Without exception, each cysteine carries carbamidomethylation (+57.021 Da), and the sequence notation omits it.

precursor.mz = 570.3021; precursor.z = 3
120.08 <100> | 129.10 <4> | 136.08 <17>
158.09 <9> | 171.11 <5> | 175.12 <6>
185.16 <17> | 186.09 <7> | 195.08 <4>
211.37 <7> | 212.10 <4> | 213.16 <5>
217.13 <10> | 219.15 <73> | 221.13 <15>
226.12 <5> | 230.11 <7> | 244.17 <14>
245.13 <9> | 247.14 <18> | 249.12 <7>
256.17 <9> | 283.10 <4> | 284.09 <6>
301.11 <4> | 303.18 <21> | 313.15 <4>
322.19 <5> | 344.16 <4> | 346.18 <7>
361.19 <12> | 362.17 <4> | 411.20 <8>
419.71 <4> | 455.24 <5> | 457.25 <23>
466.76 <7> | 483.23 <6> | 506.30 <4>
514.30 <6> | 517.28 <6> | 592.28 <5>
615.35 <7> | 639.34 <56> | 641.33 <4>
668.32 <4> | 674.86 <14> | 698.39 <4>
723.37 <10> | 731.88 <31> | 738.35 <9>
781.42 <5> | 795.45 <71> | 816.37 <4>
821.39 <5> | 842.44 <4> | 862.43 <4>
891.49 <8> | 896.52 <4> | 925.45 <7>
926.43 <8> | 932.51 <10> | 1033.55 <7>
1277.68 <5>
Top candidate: FVNAPFTHPQIPQGR
Estimated confidence: 99%
Calculated monoisotopic mass: 1707.8845 Da
Error: -0.0 ppm
Cleavages seen: 10 of 14
Protein match: Serine esterase (sll1284, P73192)
Species: Synechocystis sp.
Precursor neutral mass: 1707.884 Da
Stretches of unproven order: P5-F6, Q10-I11, P12-G14
Marked peaks: y1 +R at 175.12; y4 +PQG at 457.25; y6 +QI at 698.39; y7 +P at 795.45; y8 +H at 932.51; y8^2 at 466.76; y9 +T at 1033.55; y9^2 at 517.28; y11 +PF at 1277.68; y11^2 at 639.34; y12^2 +A at 674.86; y13^2 +N at 731.88; y14^2 +V at 781.42; b2 +FV at 247.14; b3 +N at 361.19; y1-NH3 at 158.09; y13-NH3^2 at 723.37; b3-NH3 at 344.16; a2 at 219.15; int. NA at 186.09; int. PF-CO at 217.13; int. FT-CO at 221.13; int. PQ at 226.12; int. PF at 245.13; int. FT at 249.12; int. PFT at 346.18; int. PFTH at 483.23; imm F at 120.08

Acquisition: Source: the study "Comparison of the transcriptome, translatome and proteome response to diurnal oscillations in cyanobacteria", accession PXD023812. The biological source of the sample is Synechocystis sp. PCC 6803 substr. GT-I. Sample conditions: strain: PCC 6803 substrain GT-I; material: cells; medium: BG-11; setting: turbidostat photobioreactor, artificial day-night light regime, 7% CO2. Digestion of the proteins employed trypsin. Acquired on Q Exactive HF with HCD.